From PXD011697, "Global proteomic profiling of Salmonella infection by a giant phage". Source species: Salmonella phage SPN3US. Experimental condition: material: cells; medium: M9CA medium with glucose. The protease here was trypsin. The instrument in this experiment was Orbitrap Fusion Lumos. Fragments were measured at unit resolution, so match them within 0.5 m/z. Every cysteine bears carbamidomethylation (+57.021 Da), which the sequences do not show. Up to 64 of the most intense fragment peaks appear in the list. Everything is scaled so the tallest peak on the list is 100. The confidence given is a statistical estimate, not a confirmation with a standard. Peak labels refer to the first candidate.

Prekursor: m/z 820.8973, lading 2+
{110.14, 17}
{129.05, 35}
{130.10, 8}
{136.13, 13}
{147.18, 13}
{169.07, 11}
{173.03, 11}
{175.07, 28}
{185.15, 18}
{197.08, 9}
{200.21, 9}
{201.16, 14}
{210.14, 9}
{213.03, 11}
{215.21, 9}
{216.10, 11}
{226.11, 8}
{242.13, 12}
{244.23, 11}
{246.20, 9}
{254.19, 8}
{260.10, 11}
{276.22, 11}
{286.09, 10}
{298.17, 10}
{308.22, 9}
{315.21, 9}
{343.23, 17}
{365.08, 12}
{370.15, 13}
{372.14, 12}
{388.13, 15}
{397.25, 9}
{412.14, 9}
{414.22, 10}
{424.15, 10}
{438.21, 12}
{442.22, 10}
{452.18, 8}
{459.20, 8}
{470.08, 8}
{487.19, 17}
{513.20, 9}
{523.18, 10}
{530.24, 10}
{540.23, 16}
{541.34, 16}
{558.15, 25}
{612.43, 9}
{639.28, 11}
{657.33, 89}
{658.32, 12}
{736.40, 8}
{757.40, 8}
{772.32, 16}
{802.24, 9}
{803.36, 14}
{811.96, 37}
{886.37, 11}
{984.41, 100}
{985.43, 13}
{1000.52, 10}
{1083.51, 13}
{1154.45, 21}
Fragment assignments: y(9) 984.41 | y(6) or b(7) 657.33 | parent-H2O^2 811.96 | y(1) 175.07 | b(6) 558.15 | y(11) 1154.45 | b(5) 487.19 | b(6)-H2O 540.23 | y(7) 772.32 | b(4) 388.13 | b(4)-H2O 370.15 | y(10) 1083.51 | y(9) isotope 985.43 | b(3)-H2O 242.13 | b(2) 173.03 | b(7)-H2O or y(6)-H2O 639.28 | b(3) 260.10 | y(4)-NH3 442.22 | a(6) 530.24 | b(5)-NH3 470.08 | y(4) 459.20 | b(8)-H2O 736.40
Peptide: DGSQVAVPN[+0.9840]DPTNLGR
Confidence in the match: about even
Precursor neutral mass: 1639.780 Da